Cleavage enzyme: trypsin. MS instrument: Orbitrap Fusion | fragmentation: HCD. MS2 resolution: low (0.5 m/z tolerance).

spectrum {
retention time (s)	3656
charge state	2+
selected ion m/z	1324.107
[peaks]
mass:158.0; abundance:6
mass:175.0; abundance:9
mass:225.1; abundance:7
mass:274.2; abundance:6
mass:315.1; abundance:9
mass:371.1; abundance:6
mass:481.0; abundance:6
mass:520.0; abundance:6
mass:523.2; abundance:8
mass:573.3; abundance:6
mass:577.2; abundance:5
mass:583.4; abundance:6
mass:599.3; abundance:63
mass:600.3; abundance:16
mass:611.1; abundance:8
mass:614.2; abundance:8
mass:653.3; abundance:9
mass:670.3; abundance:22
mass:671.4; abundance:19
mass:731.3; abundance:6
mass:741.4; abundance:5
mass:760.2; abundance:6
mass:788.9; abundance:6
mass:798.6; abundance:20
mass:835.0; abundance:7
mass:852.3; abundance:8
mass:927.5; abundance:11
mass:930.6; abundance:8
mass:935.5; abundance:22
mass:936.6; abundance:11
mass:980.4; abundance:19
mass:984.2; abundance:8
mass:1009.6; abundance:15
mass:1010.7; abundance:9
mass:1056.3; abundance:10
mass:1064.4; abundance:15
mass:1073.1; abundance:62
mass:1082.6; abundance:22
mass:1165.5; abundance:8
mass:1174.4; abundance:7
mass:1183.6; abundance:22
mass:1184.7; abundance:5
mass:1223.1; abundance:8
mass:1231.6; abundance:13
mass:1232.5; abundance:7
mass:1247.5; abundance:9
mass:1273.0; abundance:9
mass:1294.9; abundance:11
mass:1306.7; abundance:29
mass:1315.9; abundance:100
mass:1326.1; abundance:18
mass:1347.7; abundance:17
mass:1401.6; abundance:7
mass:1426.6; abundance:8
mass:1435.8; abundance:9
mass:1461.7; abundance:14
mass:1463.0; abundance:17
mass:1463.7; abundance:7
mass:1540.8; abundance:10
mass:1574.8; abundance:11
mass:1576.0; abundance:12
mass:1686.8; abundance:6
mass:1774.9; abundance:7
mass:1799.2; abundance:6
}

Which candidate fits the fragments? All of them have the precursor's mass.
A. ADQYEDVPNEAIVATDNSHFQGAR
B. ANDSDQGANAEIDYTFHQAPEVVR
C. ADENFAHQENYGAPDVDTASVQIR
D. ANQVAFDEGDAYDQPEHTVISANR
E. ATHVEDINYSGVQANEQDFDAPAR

Candidate B. The number of matched b and y ions is 3 for A, 17 for B, 2 for C, 4 for D and 3 for E.

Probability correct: 99%
Peak annotations: y1 at 175.0, y2 at 274.2, y5 at 599.3, y6 at 670.3, y7 at 798.6, y8 at 935.5, y9 at 1082.6, y10 at 1183.6, y12 at 1461.7, y13 at 1574.8, y14 2+ at 852.3, y15 at 1774.9, y19 2+ at 1073.1, y22 2+ at 1231.6, y6-NH3 at 653.3, y14-NH3 at 1686.8, b4-NH3 at 371.1, b6-NH3 at 614.2, b8-H2O at 741.4, b11-NH3 at 1056.3, y17 2+ or b18-H2O 2+ at 980.4, y5 isotope at 600.3, y8 isotope at 936.6, y10 isotope at 1184.7, y13 isotope at 1576.0